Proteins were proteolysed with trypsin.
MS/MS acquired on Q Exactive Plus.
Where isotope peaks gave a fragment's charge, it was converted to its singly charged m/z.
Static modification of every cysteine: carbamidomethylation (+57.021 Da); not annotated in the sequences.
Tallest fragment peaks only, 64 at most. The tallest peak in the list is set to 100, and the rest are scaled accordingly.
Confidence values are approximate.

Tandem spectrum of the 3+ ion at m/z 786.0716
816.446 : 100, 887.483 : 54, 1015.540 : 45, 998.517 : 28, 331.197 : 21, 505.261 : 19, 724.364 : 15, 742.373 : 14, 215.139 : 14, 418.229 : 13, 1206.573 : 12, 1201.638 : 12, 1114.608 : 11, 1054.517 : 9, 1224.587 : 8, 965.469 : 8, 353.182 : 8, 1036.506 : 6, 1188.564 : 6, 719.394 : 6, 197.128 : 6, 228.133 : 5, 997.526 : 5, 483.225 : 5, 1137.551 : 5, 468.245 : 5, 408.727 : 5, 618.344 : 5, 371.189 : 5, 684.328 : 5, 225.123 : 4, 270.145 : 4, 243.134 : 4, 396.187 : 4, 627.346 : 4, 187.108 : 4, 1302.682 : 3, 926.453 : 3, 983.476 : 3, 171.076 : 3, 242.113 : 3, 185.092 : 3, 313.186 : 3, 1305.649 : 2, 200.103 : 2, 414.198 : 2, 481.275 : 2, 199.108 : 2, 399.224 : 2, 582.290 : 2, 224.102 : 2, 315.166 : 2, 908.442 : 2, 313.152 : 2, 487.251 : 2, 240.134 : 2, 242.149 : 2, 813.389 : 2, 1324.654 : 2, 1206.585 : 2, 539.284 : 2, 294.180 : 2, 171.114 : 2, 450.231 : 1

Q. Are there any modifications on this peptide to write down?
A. No.

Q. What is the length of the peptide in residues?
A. The peptide is 23 residues long.

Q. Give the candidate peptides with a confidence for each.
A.
1. ELQKQDPSGATSVQAPTISSPSK | confident, 99%

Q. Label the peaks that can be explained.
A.
| m/z | ion |
|---|---|
| 171.11 | internal-PT-CO |
| 185.09 | internal-PS |
| 187.11 | internal-SV |
| 199.11 | internal-PT |
| 200.10 | internal-QA |
| 215.14 | a2 |
| 224.10 | internal-PSG-H2O |
| 225.12 | b2-H2O |
| 228.13 | internal-VQ |
| 242.11 | internal-PSG |
| 242.15 | internal-LQ |
| 243.13 | b2 |
| 270.15 | internal-APT |
| 313.15 | internal-PSGA |
| 313.19 | y3-H2O |
| 315.17 | internal-SVQ |
| 331.20 | y3 |
| 353.18 | b3-H2O |
| 371.19 | b3 |
| 399.22 | internal-PTIS |
| 408.73 | y8 2+ |
| 414.20 | internal-PSGAT |
| 418.23 | y4 |
| 481.28 | b4-H2O |
| 487.25 | y5-H2O |
| 505.26 | y5 |
| 618.34 | y6 |
| 627.35 | b5 |
| 719.39 | y7 |
| 724.36 | b6-H2O |
| 742.37 | b6 |
| 816.45 | y8 |
| 887.48 | y9 |
| 908.44 | b8-H2O |
| 926.45 | b8 |
| 965.47 | b9-H2O |
| 983.48 | b9 |
| 997.53 | y10-H2O |
| 998.52 | y10-NH3 |
| 1015.54 | y10 |
| 1036.51 | b10-H2O |
| 1054.52 | b10 |
| 1114.61 | y11 |
| 1137.55 | b11-H2O |
| 1201.64 | y12 |
| 1224.59 | b12-H2O |
| 1302.68 | y13 |